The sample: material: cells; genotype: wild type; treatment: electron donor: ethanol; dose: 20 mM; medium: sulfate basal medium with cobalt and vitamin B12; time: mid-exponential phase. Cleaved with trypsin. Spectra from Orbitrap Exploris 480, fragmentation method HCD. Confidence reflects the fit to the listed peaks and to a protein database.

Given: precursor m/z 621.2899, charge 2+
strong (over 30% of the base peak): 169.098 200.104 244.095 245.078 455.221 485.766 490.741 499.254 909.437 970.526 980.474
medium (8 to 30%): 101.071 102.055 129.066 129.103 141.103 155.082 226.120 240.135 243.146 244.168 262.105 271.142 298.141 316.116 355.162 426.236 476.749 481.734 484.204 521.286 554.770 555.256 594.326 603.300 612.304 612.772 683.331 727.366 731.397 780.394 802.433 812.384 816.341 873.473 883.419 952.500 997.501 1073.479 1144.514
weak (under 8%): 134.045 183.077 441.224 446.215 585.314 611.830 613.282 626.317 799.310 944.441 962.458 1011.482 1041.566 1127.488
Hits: {"PAEKPAGEEAQD": "99%"}
Mods: none | Intensity explained: 56% | Cleavages seen: 9 of 11 | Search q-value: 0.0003 | Source protein: Trigger factor (tig, A0A4P6HLQ3) | Residues: 429-440 | Peptide ends: one end was not made by the enzyme | Residues whose order the peaks leave open: P5-A6, G7-E8
Assignments:
200.104  AQ internal
980.474  b10
490.741  b10²⁺
455.221  b9²⁺
909.437  b9
245.078  y2-NH3
169.098  b2
244.095  y2-H2O
262.105  y2
101.071  imm. Q
141.103  a2
298.141  b3
780.394  b8
426.236  b4
554.770  b11²⁺
816.341  y8
316.116  y3-NH3
612.772  precursor-NH3²⁺
1144.514  y11
129.066  AG internal
102.055  imm. E
484.204  PAGEE internal
481.734  b10-H2O²⁺
594.326  b6
355.162  PAGE internal
1073.479  y10
226.120  PAG internal
134.045  y1
799.310  y8-NH3
944.441  y9
1127.488  y11-NH3
446.215  b9-H2O²⁺
962.458  b10-H2O